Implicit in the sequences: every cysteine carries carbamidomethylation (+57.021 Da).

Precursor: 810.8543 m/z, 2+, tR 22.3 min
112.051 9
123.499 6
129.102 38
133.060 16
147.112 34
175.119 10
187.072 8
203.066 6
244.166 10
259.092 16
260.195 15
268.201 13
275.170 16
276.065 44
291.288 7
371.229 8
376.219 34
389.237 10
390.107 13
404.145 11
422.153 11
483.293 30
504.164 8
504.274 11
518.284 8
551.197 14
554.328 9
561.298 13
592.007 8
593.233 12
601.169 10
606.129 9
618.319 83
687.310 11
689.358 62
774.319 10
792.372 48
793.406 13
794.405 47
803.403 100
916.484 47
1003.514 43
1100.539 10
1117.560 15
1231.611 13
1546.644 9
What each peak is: 803.403 -> y(10) | 618.319 -> y(8) | 689.358 -> y(9) | 916.484 -> y(11) | 276.065 -> b(2) | 1003.514 -> y(12) | 129.102 -> y(1)-H2O | 376.219 -> y(4) | 147.112 -> y(1) | 275.170 -> y(3) | 1117.560 -> y(13) | 1231.611 -> y(14) | 390.107 -> b(3) | 561.298 -> y(7) | 504.274 -> y(6) | 1100.539 -> y(13)-NH3 | 601.169 -> b(5)-NH3
Putative peptide: DCNNNSLNAGGGATGAK
Conf.: very high
Theoretical neutral mass: 1619.6958 Da | Species: Giardia intestinalis | Measured neutral mass: 1619.694 Da | Order not shown by the fragments: D1-C2, G12-A13, G15-A16

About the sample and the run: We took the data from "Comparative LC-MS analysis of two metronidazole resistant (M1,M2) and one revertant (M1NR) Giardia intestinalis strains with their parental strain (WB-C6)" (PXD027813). Sample species: Giardia lamblia ATCC 50803. Experimental condition: material: trophozoite cells; medium: TYI-S-33; strain: WB-C6; genotype: parental, metronidazole sensitive. The protein sample was treated with trypsin for digestion. Fragmentation by HCD; spectra measured on Q Exactive Plus.